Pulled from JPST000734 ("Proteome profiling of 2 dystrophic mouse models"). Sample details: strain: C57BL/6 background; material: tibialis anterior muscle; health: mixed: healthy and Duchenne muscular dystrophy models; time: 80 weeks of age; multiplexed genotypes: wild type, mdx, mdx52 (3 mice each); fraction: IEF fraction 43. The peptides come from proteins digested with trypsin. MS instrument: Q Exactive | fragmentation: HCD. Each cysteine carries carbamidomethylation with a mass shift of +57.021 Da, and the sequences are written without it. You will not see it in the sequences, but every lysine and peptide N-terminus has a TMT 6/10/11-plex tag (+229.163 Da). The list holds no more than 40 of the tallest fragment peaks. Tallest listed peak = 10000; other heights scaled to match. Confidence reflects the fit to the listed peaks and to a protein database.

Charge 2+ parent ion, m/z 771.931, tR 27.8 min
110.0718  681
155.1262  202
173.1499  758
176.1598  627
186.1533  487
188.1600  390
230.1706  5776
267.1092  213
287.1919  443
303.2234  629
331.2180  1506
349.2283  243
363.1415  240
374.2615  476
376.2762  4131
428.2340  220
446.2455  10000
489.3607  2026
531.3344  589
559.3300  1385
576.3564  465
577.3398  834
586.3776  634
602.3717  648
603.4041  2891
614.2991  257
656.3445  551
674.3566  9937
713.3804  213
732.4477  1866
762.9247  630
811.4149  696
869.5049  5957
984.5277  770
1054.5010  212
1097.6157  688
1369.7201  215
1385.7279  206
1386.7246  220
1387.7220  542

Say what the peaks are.
* 376.28 = y1 +K
* 489.36 = y2 +L
* 603.40 = y3 +N
* 732.45 = y4 +E
* 869.50 = y5 +H
* 984.53 = y6 +N(deam)
* 1097.62 = y7 +L
* 331.22 = b1 +T
* 446.25 = b2 +D
* 559.33 = b3 +L
* 674.36 = b4 +N(deam)
* 811.41 = b5 +H
* 1054.50 = b7 +EN
* 586.38 = y3-NH3
* 428.23 = b2-H2O
* 656.34 = b4-H2O
* 303.22 = a1
* 531.33 = a3
* 762.92 = precursor-H2O(2+)
* 267.11 = HE internal
* 110.07 = imm(H)
* 230.17 = intact tag

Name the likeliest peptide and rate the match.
{"TDLN(deam)HENLK": 0.99}

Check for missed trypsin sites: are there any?
No missed sites.